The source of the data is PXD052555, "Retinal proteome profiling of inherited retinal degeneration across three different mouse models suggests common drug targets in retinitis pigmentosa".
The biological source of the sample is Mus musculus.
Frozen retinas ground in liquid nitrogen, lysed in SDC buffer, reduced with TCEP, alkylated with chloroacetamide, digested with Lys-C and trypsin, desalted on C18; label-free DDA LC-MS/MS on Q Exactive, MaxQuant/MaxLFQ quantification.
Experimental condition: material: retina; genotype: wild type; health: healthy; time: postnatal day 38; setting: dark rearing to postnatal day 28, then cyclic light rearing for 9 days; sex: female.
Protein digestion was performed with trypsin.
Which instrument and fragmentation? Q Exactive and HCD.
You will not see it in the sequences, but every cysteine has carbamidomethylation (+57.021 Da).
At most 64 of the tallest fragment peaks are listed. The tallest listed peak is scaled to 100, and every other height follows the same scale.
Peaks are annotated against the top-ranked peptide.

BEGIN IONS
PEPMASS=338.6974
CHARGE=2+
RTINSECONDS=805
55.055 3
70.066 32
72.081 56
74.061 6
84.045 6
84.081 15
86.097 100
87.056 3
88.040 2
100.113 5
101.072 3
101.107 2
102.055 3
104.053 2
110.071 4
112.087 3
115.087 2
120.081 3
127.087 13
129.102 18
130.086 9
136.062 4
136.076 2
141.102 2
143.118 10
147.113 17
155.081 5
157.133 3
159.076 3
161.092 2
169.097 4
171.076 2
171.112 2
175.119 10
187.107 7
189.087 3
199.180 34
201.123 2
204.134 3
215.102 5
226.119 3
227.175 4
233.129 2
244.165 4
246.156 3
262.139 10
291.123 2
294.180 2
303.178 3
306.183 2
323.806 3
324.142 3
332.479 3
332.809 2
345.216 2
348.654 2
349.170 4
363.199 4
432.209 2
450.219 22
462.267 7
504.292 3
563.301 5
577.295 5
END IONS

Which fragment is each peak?
Imm-L/I	86.10
Imm-V	72.08
a2	199.18
y5	450.22
internal-VS	187.11
Imm-T	74.06
y6	563.30
internal-VS-H2O	169.10
b2	227.18
y4	349.17
y5-H2O	432.21
y1-H2O	88.04
internal-TV	201.12

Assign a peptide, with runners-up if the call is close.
{"ILTVSGS": 0.90}

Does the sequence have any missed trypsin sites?
No, none.

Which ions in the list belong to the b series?
b2.

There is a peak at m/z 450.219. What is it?
m/z 450.219 is labelled y5, which refers to the last 5 residues (TVSGS), charge 1+.

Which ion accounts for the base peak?
At m/z 86.097 the ion is Imm-L/I, which denotes the immonium ion of leucine or isoleucine.